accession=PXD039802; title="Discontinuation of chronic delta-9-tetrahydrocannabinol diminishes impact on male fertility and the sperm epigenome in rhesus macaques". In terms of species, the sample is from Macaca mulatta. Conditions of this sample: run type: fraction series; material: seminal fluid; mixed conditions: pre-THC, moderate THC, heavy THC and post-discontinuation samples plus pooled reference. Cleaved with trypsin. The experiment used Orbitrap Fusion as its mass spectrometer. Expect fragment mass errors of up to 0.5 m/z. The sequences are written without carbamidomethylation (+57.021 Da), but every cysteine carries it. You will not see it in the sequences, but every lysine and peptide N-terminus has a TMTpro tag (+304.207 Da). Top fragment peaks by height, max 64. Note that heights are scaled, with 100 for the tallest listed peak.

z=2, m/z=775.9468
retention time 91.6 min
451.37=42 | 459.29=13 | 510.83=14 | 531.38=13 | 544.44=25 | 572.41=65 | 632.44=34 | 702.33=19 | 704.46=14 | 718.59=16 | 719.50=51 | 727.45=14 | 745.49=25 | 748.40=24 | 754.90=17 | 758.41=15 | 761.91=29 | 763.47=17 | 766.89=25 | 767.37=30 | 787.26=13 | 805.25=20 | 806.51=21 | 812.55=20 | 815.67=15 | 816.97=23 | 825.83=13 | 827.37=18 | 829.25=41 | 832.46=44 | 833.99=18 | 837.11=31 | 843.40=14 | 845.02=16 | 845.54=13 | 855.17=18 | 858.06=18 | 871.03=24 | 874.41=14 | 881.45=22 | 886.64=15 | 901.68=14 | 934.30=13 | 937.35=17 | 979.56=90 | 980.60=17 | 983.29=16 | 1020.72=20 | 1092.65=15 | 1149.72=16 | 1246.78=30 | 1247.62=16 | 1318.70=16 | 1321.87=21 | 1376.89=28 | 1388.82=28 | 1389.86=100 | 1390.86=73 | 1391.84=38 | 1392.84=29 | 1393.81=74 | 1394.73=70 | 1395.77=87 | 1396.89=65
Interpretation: PGLFSLTLNER
Chance of being right: 0.99
PTMs: only the fixed ones; Elemental formula: C64[13C]7H116N16[15N]2O20; Explained intensity: 29%; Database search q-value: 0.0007; From protein: Acid ceramidase (ASAH1, F6S5E6); Position in protein: 232-242; Species: Macaca mulatta; Precursor neutral mass: 1549.879 Da
Ions assigned:
459.29,b2+
531.38,y4+
544.44,a3+
572.41,b3+
632.44,y5+
719.50,b4+
727.45,y6-H2O+
745.49,y6+
766.89,precursor-H2O++
806.51,b5+
832.46,y7+
901.68,b6-H2O+
979.56,y8+
980.60,y8+ iso1
1020.72,b7+
1092.65,y9+
1149.72,y10+
1376.89,b10+